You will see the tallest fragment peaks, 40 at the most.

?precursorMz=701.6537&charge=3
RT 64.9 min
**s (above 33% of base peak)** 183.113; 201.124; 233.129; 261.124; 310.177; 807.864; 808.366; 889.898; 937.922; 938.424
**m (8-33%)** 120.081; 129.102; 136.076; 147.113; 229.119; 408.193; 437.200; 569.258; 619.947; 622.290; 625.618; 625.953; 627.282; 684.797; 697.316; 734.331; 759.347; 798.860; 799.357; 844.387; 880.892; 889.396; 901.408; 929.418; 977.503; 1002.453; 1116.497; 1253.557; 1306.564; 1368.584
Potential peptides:
  EVPYFVDHNTGFQSGDYK, 99%
Precursor error: +0.5 ppm; Explained intensity: 90%; Bond coverage: 14 of 17; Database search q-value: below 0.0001; Protein: GST N-terminal domain-containing protein (KIW84_010029, A0A9D5B978); Location: 284-301; Taxon: Pisum sativum; Precursor neutral mass: 2101.939 Da
Annotation: 120.081 is Imm-F, 129.102 is y1-H2O, 136.076 is Imm-Y, 147.113 is y1, 201.124 is a2, 229.119 is b2, 233.129 is internal PY-CO, 261.124 is internal PY, 310.177 is y2, 408.193 is internal PYF, 569.258 is y5, 622.290 is internal PYFVD, 625.618 is y16^3, 625.953 is y16^3 iso1, 627.282 is y11^2, 684.797 is y12^2, 697.316 is y6, 734.331 is y13^2, 759.347 is b13-NH3^2, 798.860 is y14-H2O^2, 799.357 is y14-NH3^2, 807.864 is y14^2, 808.366 is y14^2 iso1, 844.387 is y7, 889.396 is y15^2, 889.898 is y15^2 iso1, 901.408 is y8, 937.922 is y16^2, 938.424 is y16^2 iso1, 1002.453 is y9, 1116.497 is y10, 1253.557 is y11, 1368.584 is y12

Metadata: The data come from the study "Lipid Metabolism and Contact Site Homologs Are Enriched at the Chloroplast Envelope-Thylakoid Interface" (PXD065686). Source organism: Lathyrus oleraceus. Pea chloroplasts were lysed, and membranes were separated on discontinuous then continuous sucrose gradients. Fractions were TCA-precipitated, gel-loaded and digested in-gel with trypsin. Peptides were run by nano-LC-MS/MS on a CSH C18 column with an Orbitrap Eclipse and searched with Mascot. Sample details: material: chloroplast membrane fraction; extract: sucrose gradient membrane fraction, in-gel tryptic digest. Protease for the digest: trypsin. The instrument used was Orbitrap Eclipse.